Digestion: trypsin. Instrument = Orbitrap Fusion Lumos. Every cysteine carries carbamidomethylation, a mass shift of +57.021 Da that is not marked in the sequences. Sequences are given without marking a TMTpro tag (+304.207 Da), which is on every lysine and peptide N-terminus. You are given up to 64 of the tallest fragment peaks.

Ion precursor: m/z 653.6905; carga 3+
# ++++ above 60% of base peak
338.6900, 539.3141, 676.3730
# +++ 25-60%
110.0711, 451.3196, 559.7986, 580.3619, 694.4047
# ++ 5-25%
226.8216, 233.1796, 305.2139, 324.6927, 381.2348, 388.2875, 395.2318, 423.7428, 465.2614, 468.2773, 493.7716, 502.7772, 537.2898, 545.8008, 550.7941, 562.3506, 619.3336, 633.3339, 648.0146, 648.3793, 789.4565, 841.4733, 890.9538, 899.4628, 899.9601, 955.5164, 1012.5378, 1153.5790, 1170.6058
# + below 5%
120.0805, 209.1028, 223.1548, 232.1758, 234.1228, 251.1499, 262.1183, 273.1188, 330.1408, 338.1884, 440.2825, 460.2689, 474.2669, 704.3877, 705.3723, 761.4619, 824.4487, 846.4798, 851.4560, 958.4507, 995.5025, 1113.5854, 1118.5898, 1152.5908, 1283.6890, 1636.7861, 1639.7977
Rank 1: YAHIGTGNFNEK
Match confidence: near certain, 99%
Not ruled out: nothing close
PTMs: only the fixed ones
Precursor mass error: -0.5 ppm
Share of listed intensity explained: 85%
Cleavages seen: 11 of 11
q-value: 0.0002
Measured neutral mass: 1958.050 Da
Order taken from the database: none
Labelled peaks: 110.0711 = H immonium; 120.0805 = F immonium; 209.1028 = AH internal; 223.1548 = HI-CO internal; 234.1228 = NF-CO internal; 251.1499 = HI internal; 262.1183 = NF internal; 273.1188 = TGN internal; 305.2139 = whole tag; 330.1408 = GTGN internal; 338.6900 = b3++; 395.2318 = b4++; 423.7428 = b5++; 440.2825 = a1+; 451.3196 = y1+; 465.2614 = b6-H2O++; 468.2773 = b1+; 474.2669 = b6++; 493.7716 = b7-H2O++; 502.7772 = b7++; 539.3141 = b2+; 550.7941 = b8-H2O++; 559.7986 = b8++; 562.3506 = y2-H2O+; 580.3619 = y2+; 633.3339 = b9++; 648.0146 = parent-NH3+++; 648.3793 = a3+; 676.3730 = b3+; 694.4047 = y3+; 761.4619 = a4+; 789.4565 = b4+; 824.4487 = y4-NH3+; 841.4733 = y4+; 846.4798 = b5+; 955.5164 = y5+; 995.5025 = y6-NH3+; 1012.5378 = y6+; 1113.5854 = y7+; 1118.5898 = b8+; 1152.5908 = y8-H2O+; 1153.5790 = y8-NH3+; 1170.6058 = y8+; 1283.6890 = y9+